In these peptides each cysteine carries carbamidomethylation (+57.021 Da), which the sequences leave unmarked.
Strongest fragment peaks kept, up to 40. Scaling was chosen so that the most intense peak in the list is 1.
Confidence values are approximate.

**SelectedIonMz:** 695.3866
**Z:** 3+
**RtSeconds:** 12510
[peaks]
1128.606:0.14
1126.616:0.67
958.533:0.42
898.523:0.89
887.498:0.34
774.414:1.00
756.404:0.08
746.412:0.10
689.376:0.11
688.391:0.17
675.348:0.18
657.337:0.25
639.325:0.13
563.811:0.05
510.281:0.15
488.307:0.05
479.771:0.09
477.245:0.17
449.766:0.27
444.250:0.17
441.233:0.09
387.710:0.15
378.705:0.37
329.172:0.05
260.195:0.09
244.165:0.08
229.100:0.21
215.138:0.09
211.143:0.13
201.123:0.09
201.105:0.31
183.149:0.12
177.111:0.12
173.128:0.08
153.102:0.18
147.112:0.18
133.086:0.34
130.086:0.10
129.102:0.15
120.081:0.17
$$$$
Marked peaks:
y1+: 147.112
y2+: 260.195
y4+: 488.307
y6+: 688.391
y8+: 898.523
y8++: 449.766
y10+: 1126.616
y10++: 563.811
b6+: 477.245
b8+: 675.348
b9+: 774.414
b10+: 887.498
b11+: 958.533
y1-H2O+: 129.102
y1-NH3+: 130.086
b8-H2O+: 657.337
b9-H2O+: 756.404
prec-H2O+++: 689.376
internal TV-CO: 173.128
internal PL-CO: 183.149
internal PM-CO: 201.105
internal TV: 201.123
internal PL: 211.143
internal PM: 229.100
Peptide candidates:
1. PPGGPAPTVLAPMPLAEVELK	99%
Mods: none
Chemical formula: C96H158N22O27S
Bond coverage: 10 of 20
Precursor neutral mass: 2083.138 Da
Residues the ladder does not order: P1-A6, P7-T8, P12-M13, P14-L15, A16-E17, V18-E19

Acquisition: Species sampled: Homo sapiens. The experiment used HCD for fragmentation.